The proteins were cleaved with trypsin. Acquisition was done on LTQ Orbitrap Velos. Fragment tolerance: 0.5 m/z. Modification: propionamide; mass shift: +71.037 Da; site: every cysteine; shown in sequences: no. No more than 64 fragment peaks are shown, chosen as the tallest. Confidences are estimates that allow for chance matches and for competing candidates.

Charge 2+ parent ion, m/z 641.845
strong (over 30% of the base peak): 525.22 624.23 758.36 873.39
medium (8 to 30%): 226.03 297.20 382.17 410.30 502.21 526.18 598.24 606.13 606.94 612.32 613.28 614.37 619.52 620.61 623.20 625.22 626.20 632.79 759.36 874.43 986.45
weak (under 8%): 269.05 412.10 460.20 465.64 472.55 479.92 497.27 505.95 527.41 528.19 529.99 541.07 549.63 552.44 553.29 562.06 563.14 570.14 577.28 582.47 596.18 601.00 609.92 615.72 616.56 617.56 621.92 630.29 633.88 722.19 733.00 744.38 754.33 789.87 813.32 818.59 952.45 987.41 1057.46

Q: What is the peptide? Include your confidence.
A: {"PGAALDPGCVIAK": "99%"}

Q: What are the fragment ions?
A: 226.03 b3, 269.05 a4, 297.20 b4, 382.17 a5, 410.30 b5, 497.27 a6, 525.22 b6, 526.18 b6+i, 632.79 precursor-18^2, 758.36 y7, 759.36 y7+i, 873.39 y8, 874.43 y8+i, 952.45 b10, 986.45 y9, 987.41 y9+i, 1057.46 y10

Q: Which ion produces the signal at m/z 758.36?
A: The identity of the m/z 758.36 peak is y7: the last 7 residues (PGCVIAK), charge 1+.

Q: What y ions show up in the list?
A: y7, y8, y9 and y10.